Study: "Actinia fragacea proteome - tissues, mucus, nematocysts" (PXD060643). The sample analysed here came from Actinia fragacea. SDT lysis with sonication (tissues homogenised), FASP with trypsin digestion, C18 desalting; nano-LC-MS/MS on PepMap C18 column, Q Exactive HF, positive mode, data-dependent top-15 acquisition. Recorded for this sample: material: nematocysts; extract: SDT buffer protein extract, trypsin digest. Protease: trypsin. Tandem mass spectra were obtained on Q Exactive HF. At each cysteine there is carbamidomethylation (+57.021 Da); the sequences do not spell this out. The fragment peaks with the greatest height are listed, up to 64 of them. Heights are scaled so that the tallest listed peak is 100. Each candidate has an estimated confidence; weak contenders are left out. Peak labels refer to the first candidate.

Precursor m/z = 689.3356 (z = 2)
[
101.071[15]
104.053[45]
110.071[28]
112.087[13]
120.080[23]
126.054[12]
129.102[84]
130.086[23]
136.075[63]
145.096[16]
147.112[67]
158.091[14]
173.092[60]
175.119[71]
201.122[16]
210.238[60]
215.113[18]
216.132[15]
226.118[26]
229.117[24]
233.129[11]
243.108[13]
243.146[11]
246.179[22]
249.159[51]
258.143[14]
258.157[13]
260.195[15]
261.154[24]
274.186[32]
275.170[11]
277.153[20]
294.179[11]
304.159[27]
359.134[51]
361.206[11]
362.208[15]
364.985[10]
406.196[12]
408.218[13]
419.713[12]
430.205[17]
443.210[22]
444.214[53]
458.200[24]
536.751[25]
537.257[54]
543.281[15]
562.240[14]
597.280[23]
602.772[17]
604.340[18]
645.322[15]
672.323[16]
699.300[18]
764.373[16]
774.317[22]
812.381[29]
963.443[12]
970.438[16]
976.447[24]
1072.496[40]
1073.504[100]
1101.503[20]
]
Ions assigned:
147.112: y1
261.154: y2
408.218: y3
604.340: y5
764.373: y6
1101.503: y9
277.153: b2
406.196: b3
774.317: b6
970.438: b8
129.102: y1-18
130.086: y1-17
243.146: y2-18
249.159: a2
110.071: immonium H
120.080: immonium F
136.075: immonium Y
Suggested sequence: YIEAHCPVFNK
Match confidence: very strong
Modified residues: only the fixed ones
Formula: C63H92N16O17S
Monoisotopic mass: 1376.6547 Da
Backbone bonds with an ion: 7 of 10
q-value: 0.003
Source protein: Uncharacterized protein LOC116298229 (LOC116298229, A0A6P8I3P0)
Specificity: one end was not made by the enzyme